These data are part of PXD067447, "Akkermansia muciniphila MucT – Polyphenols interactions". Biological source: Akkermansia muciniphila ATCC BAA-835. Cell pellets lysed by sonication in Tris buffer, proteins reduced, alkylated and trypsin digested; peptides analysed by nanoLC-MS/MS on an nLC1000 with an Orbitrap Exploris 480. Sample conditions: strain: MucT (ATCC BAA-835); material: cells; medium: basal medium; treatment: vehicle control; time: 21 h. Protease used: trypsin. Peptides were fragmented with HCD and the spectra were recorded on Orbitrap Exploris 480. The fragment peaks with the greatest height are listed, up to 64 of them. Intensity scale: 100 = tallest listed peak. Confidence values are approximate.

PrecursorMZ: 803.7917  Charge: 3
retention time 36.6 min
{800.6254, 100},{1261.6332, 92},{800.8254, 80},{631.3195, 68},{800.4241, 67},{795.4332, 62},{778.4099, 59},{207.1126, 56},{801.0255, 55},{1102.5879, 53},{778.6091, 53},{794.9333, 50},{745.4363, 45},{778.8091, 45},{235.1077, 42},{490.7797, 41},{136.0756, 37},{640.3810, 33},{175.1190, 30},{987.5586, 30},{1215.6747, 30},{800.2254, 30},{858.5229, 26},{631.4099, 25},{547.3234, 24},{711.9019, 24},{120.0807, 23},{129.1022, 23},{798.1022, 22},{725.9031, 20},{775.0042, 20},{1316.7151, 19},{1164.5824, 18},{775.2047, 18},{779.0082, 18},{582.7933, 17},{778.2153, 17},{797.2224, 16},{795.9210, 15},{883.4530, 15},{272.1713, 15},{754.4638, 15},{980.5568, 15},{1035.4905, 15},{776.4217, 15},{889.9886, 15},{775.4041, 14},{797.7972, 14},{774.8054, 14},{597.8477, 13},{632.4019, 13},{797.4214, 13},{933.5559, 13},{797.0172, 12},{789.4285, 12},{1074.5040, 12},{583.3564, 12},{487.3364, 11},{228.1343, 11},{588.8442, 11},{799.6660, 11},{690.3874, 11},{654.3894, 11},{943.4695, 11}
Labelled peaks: 120.0807 is imm(F); 175.1190 is y1; 490.7797 is b9^2; 547.3234 is b10^2; 583.3564 is b5; 588.8442 is b11-H2O^2; 597.8477 is b11^2; 640.3810 is b6; 654.3894 is b12^2; 711.9019 is b13^2; 745.4363 is y6; 776.4217 is b14^2; 858.5229 is y7; 889.9886 is b16^2; 980.5568 is b9; 987.5586 is y8; 1102.5879 is y9; 1215.6747 is y10; 1316.7151 is y11
Top hit: LLREAGPKDLTLDELNPVFLR (99%)
Modified residues: none; Formula: C109H181N29O32; Monoisotopic mass: 2408.3427 Da; Mass error: +4.4 ppm; Intensity explained: 26%; Residues whose order the peaks leave open: L1-A5, P7-D9, P17-L20